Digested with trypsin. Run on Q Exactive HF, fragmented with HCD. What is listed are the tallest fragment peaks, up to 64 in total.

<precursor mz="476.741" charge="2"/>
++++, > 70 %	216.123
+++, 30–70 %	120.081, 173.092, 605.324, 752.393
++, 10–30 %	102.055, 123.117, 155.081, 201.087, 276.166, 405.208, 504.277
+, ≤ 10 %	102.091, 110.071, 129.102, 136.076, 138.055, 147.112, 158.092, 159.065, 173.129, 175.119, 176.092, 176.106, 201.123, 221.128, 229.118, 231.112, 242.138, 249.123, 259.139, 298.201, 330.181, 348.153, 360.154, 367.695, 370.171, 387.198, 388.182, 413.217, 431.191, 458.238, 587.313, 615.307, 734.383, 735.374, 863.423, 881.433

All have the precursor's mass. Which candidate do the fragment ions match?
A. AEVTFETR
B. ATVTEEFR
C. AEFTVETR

AEFTVETR, option C. Per candidate, the matched b and y ions number 6 for A, 3 for B and 9 for C.

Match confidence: 99%
Peak assignments: 175.119 [y1], 276.166 [y2], 405.208 [y3], 504.277 [y4], 605.324 [y5], 752.393 [y6], 881.433 [y7], 201.087 [b2], 348.153 [b3], 158.092 [y1-17], 259.139 [y2-17], 387.198 [y3-18], 388.182 [y3-17], 587.313 [y5-18], 734.383 [y6-18], 367.695 [y6-18^2+], 863.423 [y7-18], 431.191 [b4-18], 173.092 [a2], 173.129 [internal-TV-28], 201.123 [internal-TV], 221.128 [internal-FT-28], 229.118 [internal-VE], 231.112 [internal-FT-18], 249.123 [internal-FT], 102.055 [Imm-E], 120.081 [Imm-F]